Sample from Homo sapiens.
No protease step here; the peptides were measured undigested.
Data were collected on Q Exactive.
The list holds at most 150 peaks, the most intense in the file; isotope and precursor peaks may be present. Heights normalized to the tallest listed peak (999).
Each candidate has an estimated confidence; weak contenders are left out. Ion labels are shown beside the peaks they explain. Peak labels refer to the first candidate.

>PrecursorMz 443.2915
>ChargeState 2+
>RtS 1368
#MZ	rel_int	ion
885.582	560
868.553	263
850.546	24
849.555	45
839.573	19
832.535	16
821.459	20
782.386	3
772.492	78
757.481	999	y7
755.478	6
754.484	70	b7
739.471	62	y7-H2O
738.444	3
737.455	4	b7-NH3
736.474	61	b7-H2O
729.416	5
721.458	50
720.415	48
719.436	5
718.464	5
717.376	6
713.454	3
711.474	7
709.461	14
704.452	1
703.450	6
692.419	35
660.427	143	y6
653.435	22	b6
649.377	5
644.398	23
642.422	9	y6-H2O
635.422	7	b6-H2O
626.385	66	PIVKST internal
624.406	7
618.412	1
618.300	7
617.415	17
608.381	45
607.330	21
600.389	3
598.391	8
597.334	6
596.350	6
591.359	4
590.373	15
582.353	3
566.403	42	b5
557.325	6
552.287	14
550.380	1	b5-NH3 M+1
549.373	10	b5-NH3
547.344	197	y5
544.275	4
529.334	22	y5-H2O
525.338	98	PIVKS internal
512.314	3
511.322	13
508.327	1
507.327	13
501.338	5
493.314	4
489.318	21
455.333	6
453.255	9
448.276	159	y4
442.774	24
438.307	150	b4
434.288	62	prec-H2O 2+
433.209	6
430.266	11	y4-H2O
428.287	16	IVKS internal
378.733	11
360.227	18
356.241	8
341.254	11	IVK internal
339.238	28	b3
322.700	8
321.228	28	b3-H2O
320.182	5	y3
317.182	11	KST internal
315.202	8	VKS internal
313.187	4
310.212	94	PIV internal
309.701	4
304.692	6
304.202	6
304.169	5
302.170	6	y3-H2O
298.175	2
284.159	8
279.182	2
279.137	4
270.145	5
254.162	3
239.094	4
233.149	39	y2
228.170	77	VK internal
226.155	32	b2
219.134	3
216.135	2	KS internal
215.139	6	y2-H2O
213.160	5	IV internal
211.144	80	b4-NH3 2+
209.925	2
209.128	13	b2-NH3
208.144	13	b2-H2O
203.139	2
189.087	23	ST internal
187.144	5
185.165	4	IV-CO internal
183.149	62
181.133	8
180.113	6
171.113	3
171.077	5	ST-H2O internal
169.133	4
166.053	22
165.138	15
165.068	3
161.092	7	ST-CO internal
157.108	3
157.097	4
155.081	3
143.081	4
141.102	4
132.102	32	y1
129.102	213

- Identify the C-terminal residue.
  Leucine or isoleucine, symbol L/I.

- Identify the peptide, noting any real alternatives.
  #1 KPIVKSTL 99%

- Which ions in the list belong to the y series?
  y1, y2, y3, y4, y5, y6 and y7.

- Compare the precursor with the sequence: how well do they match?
  m/z calculated: 443.2920. Resulting error: -1.2 ppm.